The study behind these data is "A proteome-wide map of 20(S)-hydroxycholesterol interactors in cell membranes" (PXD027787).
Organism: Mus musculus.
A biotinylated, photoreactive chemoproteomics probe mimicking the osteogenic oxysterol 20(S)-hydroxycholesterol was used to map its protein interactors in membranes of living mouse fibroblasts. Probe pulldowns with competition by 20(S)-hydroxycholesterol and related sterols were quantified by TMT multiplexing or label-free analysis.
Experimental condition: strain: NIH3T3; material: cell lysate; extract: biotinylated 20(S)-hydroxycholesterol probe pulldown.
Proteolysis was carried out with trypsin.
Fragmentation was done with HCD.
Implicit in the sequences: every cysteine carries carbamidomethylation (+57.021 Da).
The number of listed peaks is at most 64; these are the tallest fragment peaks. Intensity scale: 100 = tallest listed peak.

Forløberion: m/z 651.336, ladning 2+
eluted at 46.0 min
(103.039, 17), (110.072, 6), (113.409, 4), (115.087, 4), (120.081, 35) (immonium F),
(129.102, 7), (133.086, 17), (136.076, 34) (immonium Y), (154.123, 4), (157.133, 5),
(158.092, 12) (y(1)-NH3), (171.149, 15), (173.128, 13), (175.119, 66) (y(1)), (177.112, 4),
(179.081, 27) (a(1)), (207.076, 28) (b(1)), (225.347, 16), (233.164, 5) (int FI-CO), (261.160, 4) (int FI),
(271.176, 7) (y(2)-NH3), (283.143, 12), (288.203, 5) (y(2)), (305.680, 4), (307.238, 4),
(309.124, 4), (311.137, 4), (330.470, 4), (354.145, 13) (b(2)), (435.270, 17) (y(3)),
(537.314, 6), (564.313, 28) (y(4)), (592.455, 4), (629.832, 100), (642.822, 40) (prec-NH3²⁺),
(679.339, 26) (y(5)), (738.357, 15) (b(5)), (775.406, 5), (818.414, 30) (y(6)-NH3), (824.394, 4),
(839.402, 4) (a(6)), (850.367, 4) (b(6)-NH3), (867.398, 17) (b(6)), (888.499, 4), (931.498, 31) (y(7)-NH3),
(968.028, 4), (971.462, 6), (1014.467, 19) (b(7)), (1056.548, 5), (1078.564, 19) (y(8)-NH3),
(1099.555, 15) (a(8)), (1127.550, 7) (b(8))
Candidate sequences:
  (+43.01)-YFIRDEFLR (very likely)
Chemical formula: C61H88N16O16
Calculated mass: 1300.6564 Da
Matched intensity: 64%
Source protein: Guanine nucleotide-binding protein G(s) subunit alpha isoforms XLas (Gnas, Q6R0H7)
Protein positions: 1078-1086
Protein's organism: Mus musculus
Order taken from the database: I3-R4